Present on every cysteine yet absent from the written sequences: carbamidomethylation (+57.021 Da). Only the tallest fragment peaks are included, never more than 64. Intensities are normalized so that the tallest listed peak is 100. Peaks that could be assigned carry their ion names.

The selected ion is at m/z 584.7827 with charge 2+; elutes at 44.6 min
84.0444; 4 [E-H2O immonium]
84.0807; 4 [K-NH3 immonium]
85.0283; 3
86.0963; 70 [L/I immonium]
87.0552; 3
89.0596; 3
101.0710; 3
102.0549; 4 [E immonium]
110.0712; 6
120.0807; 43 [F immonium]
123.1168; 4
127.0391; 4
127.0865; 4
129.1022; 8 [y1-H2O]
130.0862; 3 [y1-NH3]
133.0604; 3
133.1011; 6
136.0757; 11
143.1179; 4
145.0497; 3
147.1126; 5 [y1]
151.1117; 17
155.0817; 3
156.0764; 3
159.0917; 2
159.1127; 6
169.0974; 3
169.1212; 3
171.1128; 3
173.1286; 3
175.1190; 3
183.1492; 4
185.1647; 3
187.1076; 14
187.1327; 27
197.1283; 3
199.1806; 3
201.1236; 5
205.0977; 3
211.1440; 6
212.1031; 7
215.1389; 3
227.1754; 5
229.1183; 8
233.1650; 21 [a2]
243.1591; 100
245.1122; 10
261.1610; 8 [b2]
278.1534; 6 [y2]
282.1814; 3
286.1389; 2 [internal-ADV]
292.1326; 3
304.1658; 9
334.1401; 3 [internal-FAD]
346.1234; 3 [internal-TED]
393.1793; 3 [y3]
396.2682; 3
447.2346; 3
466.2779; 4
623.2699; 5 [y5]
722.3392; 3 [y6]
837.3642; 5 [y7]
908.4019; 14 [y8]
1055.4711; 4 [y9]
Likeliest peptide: IFADVTEDMK
Confidence: 98%
Calculated mass: 1167.5482 Da; Precursor mass error: +2.3 ppm; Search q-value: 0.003

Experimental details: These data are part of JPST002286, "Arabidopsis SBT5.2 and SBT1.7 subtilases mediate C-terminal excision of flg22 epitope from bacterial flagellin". Sample details: organism: Arabidopsis thaliana; strain: Columbia; material: leaf apoplastic fluid; genotype: wild type; extract: Lys-C/trypsin digest. The protein sample was treated with trypsin for digestion. The mass spectrometer used was Q Exactive, with HCD as the fragmentation method.